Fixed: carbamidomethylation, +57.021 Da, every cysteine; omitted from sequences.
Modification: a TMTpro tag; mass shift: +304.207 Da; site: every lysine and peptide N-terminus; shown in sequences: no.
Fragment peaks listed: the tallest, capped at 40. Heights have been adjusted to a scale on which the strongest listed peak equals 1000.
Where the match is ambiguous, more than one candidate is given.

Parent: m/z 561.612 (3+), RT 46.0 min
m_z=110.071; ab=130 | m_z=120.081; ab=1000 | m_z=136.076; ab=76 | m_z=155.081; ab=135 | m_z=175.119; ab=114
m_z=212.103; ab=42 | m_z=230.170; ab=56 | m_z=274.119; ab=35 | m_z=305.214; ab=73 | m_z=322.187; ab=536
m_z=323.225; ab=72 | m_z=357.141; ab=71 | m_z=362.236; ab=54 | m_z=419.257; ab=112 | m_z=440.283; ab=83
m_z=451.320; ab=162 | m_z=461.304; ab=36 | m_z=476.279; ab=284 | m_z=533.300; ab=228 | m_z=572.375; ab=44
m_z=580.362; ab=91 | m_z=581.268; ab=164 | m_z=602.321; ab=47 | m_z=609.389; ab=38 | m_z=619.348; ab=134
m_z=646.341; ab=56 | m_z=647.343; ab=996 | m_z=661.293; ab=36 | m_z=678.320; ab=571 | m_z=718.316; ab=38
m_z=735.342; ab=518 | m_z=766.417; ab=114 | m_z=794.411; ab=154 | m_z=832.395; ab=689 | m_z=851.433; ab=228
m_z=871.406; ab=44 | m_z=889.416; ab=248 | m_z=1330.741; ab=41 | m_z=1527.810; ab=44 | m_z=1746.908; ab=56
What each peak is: {"175.119": "y1 +R", "322.187": "y2 +F", "581.268": "y5 +GSN[+0.9840]", "678.320": "y6 +P", "735.342": "y7 +G", "832.395": "y8 +P", "889.416": "y9 +G", "362.236": "b1 +G", "419.257": "b2 +G", "476.279": "b3 +G", "533.300": "b4 +G", "647.343": "b5 +N", "794.411": "b6 +F", "851.433": "b7 +G", "718.316": "y7-NH3", "871.406": "y9-H2O", "619.348": "a5", "766.417": "a6", "155.081": "GP internal", "212.103": "GPG internal", "357.141": "PGSN[+0.9840] internal", "120.081": "immonium F", "305.214": "intact tag"}
Assignment: GGGGNFGPGPGSN[+0.9840]FR - very strong, 98%
Modified residues: deamidation on N13
Formula: C67[13C]7H108N20[15N]2O23
Calculated monoisotopic mass: 1681.8133 Da
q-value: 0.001
Source protein: Heterogeneous nuclear ribonucleoproteins A2/B1 (Hnrnpa2b1, A7VJC2)
Position in protein: 214-228
Organism: Rattus norvegicus
Neutral mass: 1681.814 Da
Order taken from the database: G11-N13

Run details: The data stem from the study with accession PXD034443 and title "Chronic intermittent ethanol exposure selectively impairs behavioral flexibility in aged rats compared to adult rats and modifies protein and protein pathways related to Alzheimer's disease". The origin of the sample is Rattus norvegicus. Sample details: material: hippocampus; time: young adult (8 weeks old at start); tmt mix: ethanol gavage and water gavage rats; fraction: 20. The protein sample was treated with trypsin for digestion. MS/MS acquired on Q Exactive HF.